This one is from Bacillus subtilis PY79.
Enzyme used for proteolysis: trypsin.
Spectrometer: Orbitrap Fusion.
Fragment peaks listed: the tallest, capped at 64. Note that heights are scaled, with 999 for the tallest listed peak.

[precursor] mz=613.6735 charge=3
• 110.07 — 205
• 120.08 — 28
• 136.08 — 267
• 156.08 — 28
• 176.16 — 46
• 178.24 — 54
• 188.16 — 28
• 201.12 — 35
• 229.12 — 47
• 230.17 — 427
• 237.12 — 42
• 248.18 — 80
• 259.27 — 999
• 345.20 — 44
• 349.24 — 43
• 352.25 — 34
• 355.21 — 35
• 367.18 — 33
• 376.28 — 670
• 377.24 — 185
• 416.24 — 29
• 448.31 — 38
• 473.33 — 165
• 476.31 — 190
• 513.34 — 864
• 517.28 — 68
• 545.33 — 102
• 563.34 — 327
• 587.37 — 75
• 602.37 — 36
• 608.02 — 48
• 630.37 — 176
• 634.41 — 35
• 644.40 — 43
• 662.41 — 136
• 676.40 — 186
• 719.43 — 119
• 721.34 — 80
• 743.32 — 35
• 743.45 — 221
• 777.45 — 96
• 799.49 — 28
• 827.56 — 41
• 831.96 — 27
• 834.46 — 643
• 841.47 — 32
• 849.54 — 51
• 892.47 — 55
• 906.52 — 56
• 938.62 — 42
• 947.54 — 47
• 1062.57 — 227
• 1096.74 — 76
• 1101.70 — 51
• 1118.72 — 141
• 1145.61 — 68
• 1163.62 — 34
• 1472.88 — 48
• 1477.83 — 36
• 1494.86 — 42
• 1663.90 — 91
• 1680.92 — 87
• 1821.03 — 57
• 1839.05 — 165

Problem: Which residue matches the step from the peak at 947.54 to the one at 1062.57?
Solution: The observed gap, 115.03, agrees with the residue mass of aspartate (D), 115.03.

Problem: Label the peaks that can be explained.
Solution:
y1 +K[+229.1629]	376.28
y2 +H	513.34
y3 +Y	676.40
y4 +T	777.45
y5 +D	892.47
b1 +[+229.1629]-F	377.24
b2 +V	476.31
b3 +S	563.34
b4 +V	662.41
b5 +G	719.43
b6 +D	834.46
b7 +L	947.54
b8 +D	1062.57
b9 +T	1163.62
b3-H2O	545.33
b4-H2O	644.40
b9-H2O	1145.61
a1	349.24
a2	448.31
a4	634.41
internal DL-CO	201.12
internal DL	229.12
imm H	110.07
imm F	120.08
imm Y	136.08
cleaved tag	230.17

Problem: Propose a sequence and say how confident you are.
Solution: [+229.1629]-FVSVGDLDTYHK[+229.1629] (prob. 99%)

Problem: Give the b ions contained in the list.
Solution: b1, b2, b3, b4, b5, b6, b7, b8 and b9.

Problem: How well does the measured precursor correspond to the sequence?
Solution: m/z (calc) = 613.6733; error = +0.4 ppm.

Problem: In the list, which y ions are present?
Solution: y1, y2, y3, y4 and y5.

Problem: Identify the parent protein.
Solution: 1-deoxy-D-xylulose 5-phosphate reductoisomerase (dxr, O31753), residues 53 to 64.